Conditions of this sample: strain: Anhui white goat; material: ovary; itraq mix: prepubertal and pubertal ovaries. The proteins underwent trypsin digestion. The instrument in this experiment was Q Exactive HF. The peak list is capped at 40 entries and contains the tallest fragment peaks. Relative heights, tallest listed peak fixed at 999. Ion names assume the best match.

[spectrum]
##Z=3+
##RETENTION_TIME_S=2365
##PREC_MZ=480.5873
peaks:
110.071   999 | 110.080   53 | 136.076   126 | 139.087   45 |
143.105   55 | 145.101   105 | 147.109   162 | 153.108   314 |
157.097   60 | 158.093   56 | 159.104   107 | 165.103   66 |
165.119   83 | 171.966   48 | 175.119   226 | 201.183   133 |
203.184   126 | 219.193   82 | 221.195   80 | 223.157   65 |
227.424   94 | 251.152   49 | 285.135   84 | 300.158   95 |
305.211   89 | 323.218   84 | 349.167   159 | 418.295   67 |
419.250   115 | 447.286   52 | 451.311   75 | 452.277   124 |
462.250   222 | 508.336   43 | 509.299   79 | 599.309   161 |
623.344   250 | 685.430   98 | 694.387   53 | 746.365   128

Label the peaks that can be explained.
175.12: y1 | 349.17: y2 | 462.25: y3 | 599.31: y4 | 300.16: y4++ | 746.37: y5 | 452.28: b1 | 509.30: b2 | 623.34: b3 | 694.39: b4 | 158.09: y1-NH3 | 223.16: int(HL-CO) | 251.15: int(HL) | 285.14: int(FH) | 110.07: imm. H | 305.21: whole tag

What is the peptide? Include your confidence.
(itraq8)-FGNAFHLC(pam)R - fairly high, 90%

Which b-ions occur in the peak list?
b1, b2, b3 and b4.